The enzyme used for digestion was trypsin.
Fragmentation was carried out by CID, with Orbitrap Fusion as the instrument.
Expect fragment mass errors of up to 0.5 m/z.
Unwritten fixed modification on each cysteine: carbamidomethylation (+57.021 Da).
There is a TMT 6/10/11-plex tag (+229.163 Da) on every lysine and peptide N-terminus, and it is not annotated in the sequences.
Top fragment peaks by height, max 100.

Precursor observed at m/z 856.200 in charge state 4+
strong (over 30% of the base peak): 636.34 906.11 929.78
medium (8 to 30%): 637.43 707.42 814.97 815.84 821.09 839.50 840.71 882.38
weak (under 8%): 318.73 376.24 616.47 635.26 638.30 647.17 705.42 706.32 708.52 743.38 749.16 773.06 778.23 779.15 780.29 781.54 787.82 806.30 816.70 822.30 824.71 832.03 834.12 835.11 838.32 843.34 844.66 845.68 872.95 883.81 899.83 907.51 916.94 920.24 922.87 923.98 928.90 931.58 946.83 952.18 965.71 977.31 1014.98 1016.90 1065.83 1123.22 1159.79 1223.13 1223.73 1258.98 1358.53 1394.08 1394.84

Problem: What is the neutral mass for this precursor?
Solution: Neutral mass: 3420.771 Da; formula: (m/z − 1.00728) × 4.

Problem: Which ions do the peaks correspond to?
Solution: 376.24 y1, 636.34 y3, 637.43 y3 iso1, 707.42 y4, 708.52 y4 iso1, 749.16 b17+++, 778.23 y5, 814.97 y20+++, 839.50 b20+++, 882.38 b21+++, 906.11 b22+++, 929.78 b23+++, 1258.98 b20++, 1394.08 b23++

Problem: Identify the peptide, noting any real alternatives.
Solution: CSFVCPHAVIRPYLVTDAEAQAAPYK
P(correct): 99%